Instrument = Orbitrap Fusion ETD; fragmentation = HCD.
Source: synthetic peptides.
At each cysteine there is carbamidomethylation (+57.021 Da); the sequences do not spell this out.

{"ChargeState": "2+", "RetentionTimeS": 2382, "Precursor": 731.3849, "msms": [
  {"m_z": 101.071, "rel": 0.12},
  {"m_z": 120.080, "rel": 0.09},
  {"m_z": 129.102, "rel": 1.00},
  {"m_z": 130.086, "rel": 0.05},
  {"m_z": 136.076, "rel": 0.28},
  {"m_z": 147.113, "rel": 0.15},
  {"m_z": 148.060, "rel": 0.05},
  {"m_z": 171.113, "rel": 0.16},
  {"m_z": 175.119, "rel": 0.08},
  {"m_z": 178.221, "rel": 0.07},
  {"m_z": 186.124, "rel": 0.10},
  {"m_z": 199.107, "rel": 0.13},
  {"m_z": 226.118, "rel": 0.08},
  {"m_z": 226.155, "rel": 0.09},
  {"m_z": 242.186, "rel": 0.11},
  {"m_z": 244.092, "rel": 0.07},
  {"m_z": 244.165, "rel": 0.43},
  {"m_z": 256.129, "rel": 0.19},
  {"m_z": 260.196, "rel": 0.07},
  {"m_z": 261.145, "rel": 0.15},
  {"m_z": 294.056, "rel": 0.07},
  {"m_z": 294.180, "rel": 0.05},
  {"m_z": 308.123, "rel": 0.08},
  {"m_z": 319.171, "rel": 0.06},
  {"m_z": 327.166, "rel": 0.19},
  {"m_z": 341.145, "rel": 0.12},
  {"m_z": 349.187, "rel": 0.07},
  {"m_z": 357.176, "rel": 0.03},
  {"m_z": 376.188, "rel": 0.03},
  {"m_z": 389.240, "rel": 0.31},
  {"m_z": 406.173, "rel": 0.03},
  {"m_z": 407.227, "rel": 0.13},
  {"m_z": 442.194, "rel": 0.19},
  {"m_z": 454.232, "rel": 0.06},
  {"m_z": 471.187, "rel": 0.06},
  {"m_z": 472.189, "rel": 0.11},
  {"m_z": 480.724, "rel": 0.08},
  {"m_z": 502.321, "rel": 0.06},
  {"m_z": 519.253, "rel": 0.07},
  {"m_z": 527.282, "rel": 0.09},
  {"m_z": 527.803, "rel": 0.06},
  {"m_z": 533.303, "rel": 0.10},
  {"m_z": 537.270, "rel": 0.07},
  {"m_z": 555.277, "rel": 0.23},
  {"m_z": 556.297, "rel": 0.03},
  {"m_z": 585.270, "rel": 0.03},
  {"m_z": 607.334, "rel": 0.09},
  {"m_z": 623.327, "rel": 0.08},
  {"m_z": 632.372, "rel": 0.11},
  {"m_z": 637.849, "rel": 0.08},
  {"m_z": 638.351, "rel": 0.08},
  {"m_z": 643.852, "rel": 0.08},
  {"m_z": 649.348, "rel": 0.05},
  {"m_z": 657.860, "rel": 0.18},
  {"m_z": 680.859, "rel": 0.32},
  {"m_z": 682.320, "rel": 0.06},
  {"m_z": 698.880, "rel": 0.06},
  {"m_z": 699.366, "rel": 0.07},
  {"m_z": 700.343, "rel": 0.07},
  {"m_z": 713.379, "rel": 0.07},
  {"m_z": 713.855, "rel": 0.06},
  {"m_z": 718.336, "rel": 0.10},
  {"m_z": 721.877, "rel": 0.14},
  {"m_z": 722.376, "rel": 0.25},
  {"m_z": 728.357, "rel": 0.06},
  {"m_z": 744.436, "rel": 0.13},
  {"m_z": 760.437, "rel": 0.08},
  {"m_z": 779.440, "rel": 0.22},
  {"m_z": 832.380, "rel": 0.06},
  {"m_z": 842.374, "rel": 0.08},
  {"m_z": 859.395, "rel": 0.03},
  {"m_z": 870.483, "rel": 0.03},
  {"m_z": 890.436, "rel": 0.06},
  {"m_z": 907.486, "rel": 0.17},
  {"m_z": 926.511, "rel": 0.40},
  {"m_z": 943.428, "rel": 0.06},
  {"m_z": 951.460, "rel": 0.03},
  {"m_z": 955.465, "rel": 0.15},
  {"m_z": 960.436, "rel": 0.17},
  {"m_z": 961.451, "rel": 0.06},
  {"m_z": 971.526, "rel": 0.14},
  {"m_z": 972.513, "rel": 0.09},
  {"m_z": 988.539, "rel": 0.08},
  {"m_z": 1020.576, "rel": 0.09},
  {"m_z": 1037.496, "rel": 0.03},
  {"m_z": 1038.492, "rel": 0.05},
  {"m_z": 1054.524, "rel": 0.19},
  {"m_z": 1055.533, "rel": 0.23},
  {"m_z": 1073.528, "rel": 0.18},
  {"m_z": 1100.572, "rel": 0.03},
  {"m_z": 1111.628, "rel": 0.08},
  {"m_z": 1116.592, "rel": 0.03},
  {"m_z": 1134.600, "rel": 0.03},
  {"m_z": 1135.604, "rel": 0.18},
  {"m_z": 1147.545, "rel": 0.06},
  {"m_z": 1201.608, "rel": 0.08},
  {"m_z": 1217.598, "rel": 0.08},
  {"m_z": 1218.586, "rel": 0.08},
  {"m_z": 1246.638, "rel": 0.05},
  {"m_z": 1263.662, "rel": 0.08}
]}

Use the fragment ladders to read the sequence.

The precursor appears at m/z 731.3849 with charge 2+; its neutral mass is 1460.755 Da.

y-ion series, C-terminus onward, starting at 19.018 (water plus a proton):
y1 148.060: +129.042 = E
y2 261.145: +113.085 = L/I
y3 389.240: +128.095 = K
y4 502.321: +113.081 = L/I
y6 744.436: +242.115 = tentatively E + L/I, or N + Q, order unknown
y7 907.486: +163.050 = Y
y8 1020.576: +113.090 = L/I
y9 1135.604: +115.028 = D
y10 1263.662: +128.058 = Q
Last y -> MH+ (whole peptide): 198.10 = tentatively P + T, order unknown

b series (read from the N-terminus; start 1.007, a proton):
b2 199.107: +198.100 = tentatively P + T, order unknown
b3 327.166: +128.059 = Q
b4 442.194: +115.028 = D
b5 555.277: +113.083 = L/I
b6 718.336: +163.059 = Y
b7 832.380: +114.044 = N
b8 960.436: +128.056 = Q
b9 1073.528: +113.092 = L/I
b10 1201.608: +128.080 = K
The gap from the last b ion to the whole peptide (MH+, less water) is 242.14, which corresponds to tentatively E + L/I, or K + N, order unknown

Partial sequence: {198.100}QDLYNQLKLE. L = Leu or Ile.

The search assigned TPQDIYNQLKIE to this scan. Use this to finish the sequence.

198.100: TP, 198.100 by calculation
The peptide's calculated mass is 1460.751 Da.

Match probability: 99%
Assigned peaks: 680.859 y11++, 389.240 y3+, 136.076 immonium Y, 722.376 parent-H2O++, 1055.533 b9-H2O+, 555.277 b5+, 327.166 b3+, 442.194 b4+, 1073.528 b9+, 657.860 b11++, 1135.604 y9+, 907.486 y7+, 960.436 b8+, 171.113 a2+, 261.145 y2+, 199.107 b2+, 744.436 y6+, 101.071 immonium Q, 341.145 internal PQD, 718.336 b6+, 1020.576 y8+, 527.282 a5+, 1201.608 b10+, 1263.662 y10+, 623.327 y10-H2O++, 537.270 b5-H2O+, 700.343 b6-H2O+, 519.253 internal IYNQ, 502.321 y4+, 943.428 b8-NH3+, 454.232 internal PQDI, 832.380 b7+, 961.451 b8+ 13C, 649.348 b11-NH3++, 1246.638 y10-NH3+, 148.060 y1+, 406.173 internal YNQ, 357.176 internal QDI